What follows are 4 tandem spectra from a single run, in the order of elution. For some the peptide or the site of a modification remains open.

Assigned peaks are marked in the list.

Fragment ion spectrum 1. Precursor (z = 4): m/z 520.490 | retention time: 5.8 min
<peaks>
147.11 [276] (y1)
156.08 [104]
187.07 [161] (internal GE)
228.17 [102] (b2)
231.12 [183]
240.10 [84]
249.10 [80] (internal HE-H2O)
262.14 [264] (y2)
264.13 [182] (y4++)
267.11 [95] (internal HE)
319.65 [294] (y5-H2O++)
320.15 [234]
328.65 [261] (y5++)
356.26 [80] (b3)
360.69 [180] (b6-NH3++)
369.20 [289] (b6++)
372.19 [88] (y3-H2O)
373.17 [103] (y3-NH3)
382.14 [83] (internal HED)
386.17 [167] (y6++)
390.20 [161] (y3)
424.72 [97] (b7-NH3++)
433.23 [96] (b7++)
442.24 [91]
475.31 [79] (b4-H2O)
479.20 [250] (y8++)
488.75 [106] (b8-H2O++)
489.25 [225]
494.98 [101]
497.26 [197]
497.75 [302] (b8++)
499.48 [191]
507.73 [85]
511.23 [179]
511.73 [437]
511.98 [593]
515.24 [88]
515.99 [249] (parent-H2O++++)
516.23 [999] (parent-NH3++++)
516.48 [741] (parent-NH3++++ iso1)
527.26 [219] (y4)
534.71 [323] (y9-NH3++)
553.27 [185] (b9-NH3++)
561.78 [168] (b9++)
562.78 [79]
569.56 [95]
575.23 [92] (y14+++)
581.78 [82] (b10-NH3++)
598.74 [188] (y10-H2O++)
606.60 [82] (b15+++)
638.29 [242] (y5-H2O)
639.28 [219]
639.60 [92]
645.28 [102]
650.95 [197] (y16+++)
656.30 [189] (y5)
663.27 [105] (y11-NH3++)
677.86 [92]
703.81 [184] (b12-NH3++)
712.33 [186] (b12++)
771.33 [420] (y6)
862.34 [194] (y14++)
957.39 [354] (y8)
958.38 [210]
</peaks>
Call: KVKHEDQQ[Deamidated]QGEDEHQDK
ID confidence: 55%
Other contenders: KVKHEDQQQ[Deamidated]GEDEHQDK, 35%; KVKHEDQ[Deamidated]QQGEDEHQDK, 5%
Same sequence; the site is what is uncertain.
Organism: Homo sapiens

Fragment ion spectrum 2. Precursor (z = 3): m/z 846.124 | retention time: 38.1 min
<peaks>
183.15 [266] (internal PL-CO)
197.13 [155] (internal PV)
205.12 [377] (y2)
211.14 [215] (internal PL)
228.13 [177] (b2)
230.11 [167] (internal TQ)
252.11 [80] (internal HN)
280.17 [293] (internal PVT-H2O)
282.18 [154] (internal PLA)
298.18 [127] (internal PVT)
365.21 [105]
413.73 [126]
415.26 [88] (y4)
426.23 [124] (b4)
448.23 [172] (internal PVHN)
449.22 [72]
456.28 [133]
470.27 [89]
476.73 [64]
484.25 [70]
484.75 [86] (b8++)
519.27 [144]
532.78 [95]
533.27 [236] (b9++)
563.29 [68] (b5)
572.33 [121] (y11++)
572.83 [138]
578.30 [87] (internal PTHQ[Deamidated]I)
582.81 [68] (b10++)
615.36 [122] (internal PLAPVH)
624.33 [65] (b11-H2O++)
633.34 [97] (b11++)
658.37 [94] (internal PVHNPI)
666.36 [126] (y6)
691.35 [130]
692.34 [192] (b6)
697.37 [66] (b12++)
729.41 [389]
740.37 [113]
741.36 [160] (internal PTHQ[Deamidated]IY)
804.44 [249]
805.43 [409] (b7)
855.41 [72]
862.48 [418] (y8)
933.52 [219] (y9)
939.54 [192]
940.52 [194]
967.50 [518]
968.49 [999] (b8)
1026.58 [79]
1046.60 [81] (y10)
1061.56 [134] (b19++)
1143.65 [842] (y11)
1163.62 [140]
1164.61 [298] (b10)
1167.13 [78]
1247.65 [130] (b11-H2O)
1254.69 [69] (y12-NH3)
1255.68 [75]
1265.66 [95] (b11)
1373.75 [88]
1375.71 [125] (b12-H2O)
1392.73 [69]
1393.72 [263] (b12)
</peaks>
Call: LNPTHQ[Deamidated]IYPVTQPLAPVHNPISV
ID confidence: 98%
Modified residues: deamidation on Q6
Organism: Homo sapiens

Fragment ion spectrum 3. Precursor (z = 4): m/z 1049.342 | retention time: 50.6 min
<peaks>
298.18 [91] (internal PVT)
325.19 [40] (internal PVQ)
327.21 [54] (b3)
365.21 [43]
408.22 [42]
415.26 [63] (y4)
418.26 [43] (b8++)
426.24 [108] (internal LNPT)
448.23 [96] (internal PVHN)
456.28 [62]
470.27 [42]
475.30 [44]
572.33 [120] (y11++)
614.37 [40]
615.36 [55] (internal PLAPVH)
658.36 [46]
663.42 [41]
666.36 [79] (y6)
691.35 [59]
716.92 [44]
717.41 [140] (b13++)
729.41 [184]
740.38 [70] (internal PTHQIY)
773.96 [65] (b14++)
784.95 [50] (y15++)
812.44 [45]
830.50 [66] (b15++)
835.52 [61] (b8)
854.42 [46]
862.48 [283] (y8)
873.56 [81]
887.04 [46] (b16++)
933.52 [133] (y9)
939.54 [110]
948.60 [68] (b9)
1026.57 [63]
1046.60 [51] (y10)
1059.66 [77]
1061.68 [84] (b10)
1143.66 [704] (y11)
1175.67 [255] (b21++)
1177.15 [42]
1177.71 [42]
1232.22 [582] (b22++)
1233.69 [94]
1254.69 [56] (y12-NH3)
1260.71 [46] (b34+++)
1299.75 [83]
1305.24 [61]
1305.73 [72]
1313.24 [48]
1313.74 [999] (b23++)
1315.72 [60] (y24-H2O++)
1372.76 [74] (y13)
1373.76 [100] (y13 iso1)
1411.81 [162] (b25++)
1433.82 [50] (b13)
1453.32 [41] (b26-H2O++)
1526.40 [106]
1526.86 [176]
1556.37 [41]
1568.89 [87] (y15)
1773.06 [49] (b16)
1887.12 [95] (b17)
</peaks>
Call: RAVPVQALLLN[Deamidated]QELLLNPTHQIYPVTQPLAPVHNPISV
ID confidence: 60%
Other contenders: RAVPVQALLLNQ[Deamidated]ELLLNPTHQIYPVTQPLAPVHNPISV, 40%
Same sequence; the site is what is uncertain.
Organism: Homo sapiens

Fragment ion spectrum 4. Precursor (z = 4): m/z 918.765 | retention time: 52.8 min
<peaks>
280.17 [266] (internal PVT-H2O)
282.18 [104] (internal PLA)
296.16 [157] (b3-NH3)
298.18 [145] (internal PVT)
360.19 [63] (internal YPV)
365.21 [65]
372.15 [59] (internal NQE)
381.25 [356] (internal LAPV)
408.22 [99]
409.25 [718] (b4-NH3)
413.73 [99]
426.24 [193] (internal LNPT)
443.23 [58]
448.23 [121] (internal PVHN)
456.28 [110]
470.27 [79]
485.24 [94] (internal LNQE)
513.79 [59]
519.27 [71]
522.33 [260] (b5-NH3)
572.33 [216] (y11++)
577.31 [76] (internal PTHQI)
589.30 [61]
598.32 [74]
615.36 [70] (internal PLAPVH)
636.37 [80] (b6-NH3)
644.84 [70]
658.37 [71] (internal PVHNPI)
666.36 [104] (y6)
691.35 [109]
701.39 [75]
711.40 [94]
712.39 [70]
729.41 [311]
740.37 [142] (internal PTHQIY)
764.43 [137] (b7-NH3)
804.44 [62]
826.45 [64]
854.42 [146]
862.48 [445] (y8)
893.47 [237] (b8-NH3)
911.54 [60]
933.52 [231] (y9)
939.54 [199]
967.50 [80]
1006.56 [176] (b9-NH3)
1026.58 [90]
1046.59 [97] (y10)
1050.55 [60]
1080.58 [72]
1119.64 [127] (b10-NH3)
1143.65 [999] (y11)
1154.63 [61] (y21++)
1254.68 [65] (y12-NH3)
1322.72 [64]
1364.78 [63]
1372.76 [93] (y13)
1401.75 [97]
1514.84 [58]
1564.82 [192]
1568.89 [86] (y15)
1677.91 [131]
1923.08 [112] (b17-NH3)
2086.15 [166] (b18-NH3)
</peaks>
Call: QALLLNQELLLNPTHQIYPVTQPLAPVHNPISV selected as M+1
ID confidence: 70%
Other contenders: Q[Deamidated]ALLLNQELLLNPTHQIYPVTQPLAPVHNPISV, 15%
Organism: Homo sapiens

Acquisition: Source species: Homo sapiens. The sample: material: breast milk. Peptides were fragmented with HCD.